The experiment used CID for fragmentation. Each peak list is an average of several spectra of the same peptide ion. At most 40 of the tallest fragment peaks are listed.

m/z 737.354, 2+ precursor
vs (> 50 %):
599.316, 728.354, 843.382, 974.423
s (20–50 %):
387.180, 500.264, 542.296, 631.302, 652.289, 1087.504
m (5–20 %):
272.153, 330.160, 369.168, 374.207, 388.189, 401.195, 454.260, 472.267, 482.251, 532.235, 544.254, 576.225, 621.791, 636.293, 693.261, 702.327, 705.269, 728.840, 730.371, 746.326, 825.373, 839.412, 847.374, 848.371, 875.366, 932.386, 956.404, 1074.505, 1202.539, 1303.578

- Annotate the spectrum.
  374.207 = y4, 542.296 = y6, 599.316 = y7, 728.354 = y8, 843.382 = y9, 974.423 = y10, 1087.504 = y11, 544.254 = y11^2+, 1202.539 = y12, 1303.578 = y13, 652.289 = y13^2+, 272.153 = b3, 387.180 = b4, 500.264 = b5, 631.302 = b6, 746.326 = b7, 875.366 = b8, 932.386 = b9, 825.373 = y9-18, 956.404 = y10-18, 369.168 = b4-18, 482.251 = b5-18, 472.267 = a5, 847.374 = a8, 330.160 = internal TDL, 388.189 = b4 isotope, 848.371 = a8 isotope

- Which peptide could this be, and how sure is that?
  AVTDLMDEGPAGAAR
Conf.: 99%
Other candidates: none found

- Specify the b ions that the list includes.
  b3, b4, b5, b6, b7, b8 and b9.

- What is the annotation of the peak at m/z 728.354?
  mz=728.354; ion=y8; description=the last 8 residues (EGPAGAAR), charge 1+